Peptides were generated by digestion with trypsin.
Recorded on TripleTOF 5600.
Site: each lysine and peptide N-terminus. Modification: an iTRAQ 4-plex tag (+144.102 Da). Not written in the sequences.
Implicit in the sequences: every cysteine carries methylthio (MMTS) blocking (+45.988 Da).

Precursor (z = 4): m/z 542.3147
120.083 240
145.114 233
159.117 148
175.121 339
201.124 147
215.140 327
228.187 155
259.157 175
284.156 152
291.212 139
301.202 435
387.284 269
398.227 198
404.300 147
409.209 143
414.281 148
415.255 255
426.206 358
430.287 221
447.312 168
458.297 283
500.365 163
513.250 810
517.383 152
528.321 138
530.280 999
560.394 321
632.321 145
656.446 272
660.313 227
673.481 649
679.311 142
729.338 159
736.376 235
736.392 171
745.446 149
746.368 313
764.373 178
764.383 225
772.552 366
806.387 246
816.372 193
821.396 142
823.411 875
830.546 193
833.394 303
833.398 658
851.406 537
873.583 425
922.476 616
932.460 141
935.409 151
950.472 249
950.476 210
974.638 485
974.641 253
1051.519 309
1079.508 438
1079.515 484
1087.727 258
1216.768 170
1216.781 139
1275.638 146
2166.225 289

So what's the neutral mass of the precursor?
2165.230 Da. Working: subtract the proton mass 1.00728 from the m/z, then multiply by 4.

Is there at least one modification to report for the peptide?
None to report.

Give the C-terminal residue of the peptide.
R, that is, arginine.

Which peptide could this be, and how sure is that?
NRDFSSVELTTVLLKR
Conf.: almost certain

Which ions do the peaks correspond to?
y1 (175.121) | y2 (447.312) | y3 (560.394) | y4 (673.481) | y5 (772.552) | y6 (873.583) | y7 (974.641) | y8 (1087.727) | y9 (1216.781) | y12^2+ (745.446) | b1 (259.157) | b2 (415.255) | b3 (530.280) | b5 (764.383) | b6 (851.406) | b6^2+ (426.206) | b7 (950.476) | b8 (1079.515) | y2-NH3 (430.287) | y4-NH3 (656.446) | b2-NH3 (398.227) | b3-NH3 (513.250) | b4-NH3 (660.313) | b5-H2O (746.368) | b6-H2O (833.398) | b7-H2O (932.460) | b10-H2O (1275.638) | a6 (823.411) | a7 (922.476) | a8 (1051.519) | precursor (2166.225) | int. TV (201.124) | immonium F (120.083)

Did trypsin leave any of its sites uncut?
The peptide has 2, after R2 and K15.

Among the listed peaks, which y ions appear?
y1, y2, y3, y4, y5, y6, y7, y8, y9 and y12.

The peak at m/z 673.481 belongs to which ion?
m/z: 673.481 | Ion: y4 | Description: the last 4 residues (LLKR), charge 1+

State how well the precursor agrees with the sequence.
That is an error of -5.3 ppm, since the calculated m/z is 542.3176.